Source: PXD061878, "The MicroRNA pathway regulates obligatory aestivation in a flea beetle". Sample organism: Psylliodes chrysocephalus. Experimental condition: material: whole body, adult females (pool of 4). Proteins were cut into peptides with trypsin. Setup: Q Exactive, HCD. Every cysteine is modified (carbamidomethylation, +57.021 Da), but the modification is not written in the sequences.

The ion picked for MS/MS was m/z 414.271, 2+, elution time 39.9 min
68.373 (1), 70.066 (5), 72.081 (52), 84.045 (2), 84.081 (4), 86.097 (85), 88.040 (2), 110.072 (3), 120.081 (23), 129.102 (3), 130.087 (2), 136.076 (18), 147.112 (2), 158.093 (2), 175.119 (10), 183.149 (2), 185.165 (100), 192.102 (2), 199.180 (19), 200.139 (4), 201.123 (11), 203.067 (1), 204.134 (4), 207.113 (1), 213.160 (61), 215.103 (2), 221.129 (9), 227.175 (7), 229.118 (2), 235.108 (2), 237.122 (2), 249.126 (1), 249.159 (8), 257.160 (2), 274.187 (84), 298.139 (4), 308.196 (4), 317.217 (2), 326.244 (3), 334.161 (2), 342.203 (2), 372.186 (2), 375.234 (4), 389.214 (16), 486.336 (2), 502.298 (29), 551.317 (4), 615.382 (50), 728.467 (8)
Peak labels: 175.119 = y1, 274.187 = y2, 389.214 = y3, 502.298 = y4, 615.382 = y5, 308.196 = y5++, 728.467 = y6, 213.160 = b2, 326.244 = b3, 158.093 = y1-NH3, 257.160 = y2-NH3, 372.186 = y3-NH3, 185.165 = a2, 199.180 = internal-LI-CO, 201.123 = internal-ID-CO, 215.103 = internal-DV, 227.175 = internal-LI, 229.118 = internal-ID, 342.203 = internal-IID, 72.081 = imm V, 86.097 = imm L/I, 88.040 = imm D
Top candidate: VLIIDVR - 75%; VIILDVR - 25%
Leucine and isoleucine cannot be told apart here.
Neutral mass: 826.527 Da